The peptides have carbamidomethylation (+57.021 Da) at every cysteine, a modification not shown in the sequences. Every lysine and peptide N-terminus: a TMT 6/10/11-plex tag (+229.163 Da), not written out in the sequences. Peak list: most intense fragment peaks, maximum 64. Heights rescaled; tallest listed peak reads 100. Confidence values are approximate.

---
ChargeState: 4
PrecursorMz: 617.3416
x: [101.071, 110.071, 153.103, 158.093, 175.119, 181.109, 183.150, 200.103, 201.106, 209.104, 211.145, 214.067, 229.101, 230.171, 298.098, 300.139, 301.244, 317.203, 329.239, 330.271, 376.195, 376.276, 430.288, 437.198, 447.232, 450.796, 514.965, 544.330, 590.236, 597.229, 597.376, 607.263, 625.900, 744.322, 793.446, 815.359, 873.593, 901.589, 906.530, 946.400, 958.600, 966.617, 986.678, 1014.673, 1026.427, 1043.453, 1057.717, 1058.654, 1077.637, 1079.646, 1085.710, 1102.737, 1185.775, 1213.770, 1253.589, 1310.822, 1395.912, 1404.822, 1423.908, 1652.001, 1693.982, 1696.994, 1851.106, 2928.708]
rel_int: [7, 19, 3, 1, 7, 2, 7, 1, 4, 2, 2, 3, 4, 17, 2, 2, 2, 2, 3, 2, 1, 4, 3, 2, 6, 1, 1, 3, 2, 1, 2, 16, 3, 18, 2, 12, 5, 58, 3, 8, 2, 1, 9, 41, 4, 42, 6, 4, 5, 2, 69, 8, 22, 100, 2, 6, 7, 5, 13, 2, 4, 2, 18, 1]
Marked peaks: y1 +R (175.119), y3 +NS (376.195), y4 +A (447.232), y5 +C (607.263), y6 +H (744.322), y7 +A (815.359), y8 +M (946.400), y9 +P (1043.453), y11 +PL (1253.589), b1 +S (317.203), b2 +L (430.288), b3 +N (544.330), b4 +K (901.589), b5 +L (1014.673), b6 +A (1085.710), b7 +Q (1213.770), b8 +P (1310.822), b9 +L (1423.908), b11 +PM (1652.001), y1-NH3 (158.093), y5-NH3 (590.236), y9-NH3 (1026.427), a4 (873.593), a5 (986.678), a6 (1057.717), a7 (1185.775), a9 (1395.912), int. AH-CO (181.109), int. PL-CO (183.150), int. AQ (200.103), int. PM-CO (201.106), int. AH (209.104), int. PL (211.145), int. PM (229.101), int. HC (298.098), int. PMA (300.139), int. PMAH (437.198), int. PMAHC (597.229), Q immonium (101.071), H immonium (110.071), cleaved tag (230.171)
Possible peptides:
1) SLNKLAQPLPMAHCANSR (confidence 0.99)
Monoisotopic mass: 2465.3401 Da
Share of listed intensity explained: 87%
Backbone bonds with an ion: 16 of 17
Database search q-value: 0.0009
Source protein: E3 ubiquitin-protein transferase MAEA (MAEA, Q7L5Y9)
Residues: 320-337
Species: Homo sapiens

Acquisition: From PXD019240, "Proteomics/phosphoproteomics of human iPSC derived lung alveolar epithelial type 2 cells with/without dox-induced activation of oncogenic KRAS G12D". The sample was taken from Homo sapiens. Conditions of this sample: strain: iPSC line with NKX2-1 GFP and SFTPC tdTomato reporters; material: iPSC-derived alveolar epithelial type 2 cells; genotype: doxycycline-inducible KRAS G12D in AAVS1; extract: whole proteome; tmt mix: doxycycline vs vehicle. Protease used: trypsin. Instrument: Q Exactive HF-X. The peak lists were processed by MaxQuant, which moves fragments of known charge to their 1+ m/z.